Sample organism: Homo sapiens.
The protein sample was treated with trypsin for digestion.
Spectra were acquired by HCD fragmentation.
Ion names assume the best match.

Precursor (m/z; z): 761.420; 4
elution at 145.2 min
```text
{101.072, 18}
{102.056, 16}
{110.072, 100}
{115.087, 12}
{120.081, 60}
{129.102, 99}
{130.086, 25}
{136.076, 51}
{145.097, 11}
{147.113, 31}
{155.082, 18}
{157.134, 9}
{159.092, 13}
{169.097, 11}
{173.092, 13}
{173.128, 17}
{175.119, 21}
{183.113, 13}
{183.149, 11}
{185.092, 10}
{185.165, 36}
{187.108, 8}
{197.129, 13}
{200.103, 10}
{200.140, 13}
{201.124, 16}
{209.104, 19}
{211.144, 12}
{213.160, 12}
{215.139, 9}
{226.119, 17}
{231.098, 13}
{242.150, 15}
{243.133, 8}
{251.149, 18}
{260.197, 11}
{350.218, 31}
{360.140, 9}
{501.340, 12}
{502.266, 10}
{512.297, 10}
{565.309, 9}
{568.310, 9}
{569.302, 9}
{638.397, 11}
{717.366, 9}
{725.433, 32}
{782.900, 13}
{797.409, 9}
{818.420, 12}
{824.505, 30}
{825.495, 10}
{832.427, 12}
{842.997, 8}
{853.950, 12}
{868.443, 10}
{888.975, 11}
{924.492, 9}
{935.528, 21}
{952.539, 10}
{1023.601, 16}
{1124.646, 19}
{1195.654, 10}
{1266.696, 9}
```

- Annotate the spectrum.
  101.072: Imm-Q
102.056: Imm-E
110.072: Imm-H
129.102: y1-H2O
130.086: y1-NH3
147.113: y1
185.165: a2
213.160: b2
260.197: y2
350.218: b3
360.140: int. TEE
501.340: y4
512.297: y9++
569.302: b15+++
638.397: y5
725.433: y6
824.505: y7
888.975: b16++
924.492: b17++
935.528: y8-NH3
952.539: y8
1023.601: y9
1124.646: y10
1266.696: y12

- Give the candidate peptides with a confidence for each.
  1. VLHAEQEKAKVTEELAAATAQVSHLQLK | 0.99

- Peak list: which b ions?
  b2, b3, b15, b16 and b17.

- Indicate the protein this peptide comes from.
  FK506-binding protein 15 (FKBP15, Q5T1M5), residues 631 to 658.

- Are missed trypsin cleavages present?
  After K8 and K10; 2 in total.

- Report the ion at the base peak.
  The ion Imm-H gives the peak at m/z 110.072; it corresponds to the immonium ion of histidine.